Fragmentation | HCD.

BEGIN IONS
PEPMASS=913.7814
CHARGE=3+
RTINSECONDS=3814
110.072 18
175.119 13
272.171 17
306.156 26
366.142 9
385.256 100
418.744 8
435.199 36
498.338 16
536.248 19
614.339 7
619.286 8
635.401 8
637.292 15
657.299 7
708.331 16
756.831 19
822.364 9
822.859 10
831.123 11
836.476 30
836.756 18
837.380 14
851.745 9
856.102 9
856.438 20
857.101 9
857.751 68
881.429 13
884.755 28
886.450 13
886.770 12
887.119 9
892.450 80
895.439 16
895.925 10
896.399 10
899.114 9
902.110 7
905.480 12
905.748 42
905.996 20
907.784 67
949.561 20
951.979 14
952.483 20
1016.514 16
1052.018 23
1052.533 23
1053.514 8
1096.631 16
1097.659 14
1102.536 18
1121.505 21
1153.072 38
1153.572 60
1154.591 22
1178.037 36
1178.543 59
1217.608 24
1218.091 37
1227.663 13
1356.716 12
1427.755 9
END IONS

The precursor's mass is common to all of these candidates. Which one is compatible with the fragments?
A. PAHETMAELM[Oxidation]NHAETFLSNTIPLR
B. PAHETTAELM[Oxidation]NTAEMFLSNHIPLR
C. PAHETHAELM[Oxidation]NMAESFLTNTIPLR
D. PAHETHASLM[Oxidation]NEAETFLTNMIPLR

B

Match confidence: firm
Labelled peaks: 175.119 -> y1+, 385.256 -> y3+, 498.338 -> y4+, 635.401 -> y5+, 836.476 -> y7+, 418.744 -> y7++, 949.561 -> y8+, 1096.631 -> y9+, 1227.663 -> y10+, 614.339 -> y10++, 1356.716 -> y11+, 1427.755 -> y12+, 895.439 -> y15++, 951.979 -> y16++, 1016.514 -> y17++, 1052.018 -> y18++, 1102.536 -> y19++, 1153.072 -> y20++, 1217.608 -> y21++, 857.751 -> y22+++, 881.429 -> y23+++, 306.156 -> b3+, 435.199 -> b4+, 536.248 -> b5+, 637.292 -> b6+, 708.331 -> b7+, 837.380 -> b8+, 756.831 -> b14++, 822.364 -> b15++, 1121.505 -> b20++, 1178.037 -> b21++, 886.450 -> y15-H2O++, 619.286 -> b6-H2O+, 892.450 -> precursor-CH4SO+++, 907.784 -> precursor-H2O+++, 110.072 -> immonium H, 822.859 -> b15++ M+1, 952.483 -> y16++ M+1, 1153.572 -> y20++ M+1, 1178.543 -> b21++ M+1